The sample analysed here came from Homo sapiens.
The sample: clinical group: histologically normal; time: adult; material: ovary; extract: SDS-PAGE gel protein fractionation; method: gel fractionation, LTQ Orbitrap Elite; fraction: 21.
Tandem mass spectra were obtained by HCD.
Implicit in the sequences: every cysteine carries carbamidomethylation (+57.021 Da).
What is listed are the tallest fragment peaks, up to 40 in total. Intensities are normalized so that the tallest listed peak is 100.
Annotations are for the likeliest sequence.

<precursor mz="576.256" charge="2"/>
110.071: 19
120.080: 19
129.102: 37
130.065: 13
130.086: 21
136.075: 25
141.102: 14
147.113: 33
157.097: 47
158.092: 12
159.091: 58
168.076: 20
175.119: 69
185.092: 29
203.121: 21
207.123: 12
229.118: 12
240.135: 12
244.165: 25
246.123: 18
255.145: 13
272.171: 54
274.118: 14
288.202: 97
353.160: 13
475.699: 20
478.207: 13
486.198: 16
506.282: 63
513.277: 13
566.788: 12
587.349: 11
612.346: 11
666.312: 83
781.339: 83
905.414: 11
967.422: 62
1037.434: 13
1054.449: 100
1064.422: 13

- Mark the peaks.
  y1	175.119
y2	272.171
y4	506.282
y5	666.312
y6	781.339
y7	967.422
y8	1054.449
b2	185.092
b4	486.198
y1-NH3	158.092
y2-NH3	255.145
y7-NH3(2+)	475.699
b3-H2O	353.160
a2	157.097
internal-SW-CO	246.123
internal-SW	274.118
immonium H	110.071
immonium W	159.091

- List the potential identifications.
  1. PSWDCPHPR 99%

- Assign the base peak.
  The annotation at m/z 1054.449 is y8, which stands for the last 8 residues (SWDCPHPR), charge 1+.

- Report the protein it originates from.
  CCN family member 5 (CCN5, O76076), residues 141 to 149.

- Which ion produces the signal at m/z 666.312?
  You are looking at y5 at m/z 666.312, which corresponds to the last 5 residues (CPHPR), charge 1+.

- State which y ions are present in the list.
  y1, y2, y4, y5, y6, y7 and y8.